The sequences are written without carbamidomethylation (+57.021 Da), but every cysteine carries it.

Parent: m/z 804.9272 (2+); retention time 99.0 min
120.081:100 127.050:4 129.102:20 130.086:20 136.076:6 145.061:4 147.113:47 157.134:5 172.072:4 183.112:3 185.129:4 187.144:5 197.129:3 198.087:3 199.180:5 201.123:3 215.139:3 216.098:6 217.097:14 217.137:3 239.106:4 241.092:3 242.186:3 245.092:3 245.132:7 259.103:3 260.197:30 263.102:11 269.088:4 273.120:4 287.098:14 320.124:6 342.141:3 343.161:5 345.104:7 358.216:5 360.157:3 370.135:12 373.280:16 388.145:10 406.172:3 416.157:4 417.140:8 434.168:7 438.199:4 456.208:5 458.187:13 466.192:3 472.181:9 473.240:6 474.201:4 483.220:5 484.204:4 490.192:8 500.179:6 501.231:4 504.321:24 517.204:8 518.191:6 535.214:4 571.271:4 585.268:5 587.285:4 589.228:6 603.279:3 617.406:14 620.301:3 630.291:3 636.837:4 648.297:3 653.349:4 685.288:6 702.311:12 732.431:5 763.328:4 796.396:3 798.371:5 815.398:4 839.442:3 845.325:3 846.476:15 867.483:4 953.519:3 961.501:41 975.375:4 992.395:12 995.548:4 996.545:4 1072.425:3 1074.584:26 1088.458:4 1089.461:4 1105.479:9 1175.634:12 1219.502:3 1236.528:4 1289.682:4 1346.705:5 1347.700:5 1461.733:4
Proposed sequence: LSDANLQTLTEYLK
Reliability: 99%
Mods: none
Calculated mass: 1607.8407 Da
Explained intensity: 20%
Backbone bonds with an ion: 7 of 13
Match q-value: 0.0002
Protein's organism: Homo sapiens
Fragment assignments: y1 147.11, y2 260.20, y5 653.35, y7 867.48, y8 995.55, b2 201.12, b5 501.23, y1-H2O 129.10, y1-NH3 130.09, y2-H2O 242.19, b2-H2O 183.11, b5-H2O 483.22, b5-NH3 484.20, immonium Y 136.08, y8 isotope 996.55

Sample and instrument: The biological source of the sample is Homo sapiens. Proteins were cut into peptides with trypsin. Instrument: Q Exactive HF, HCD.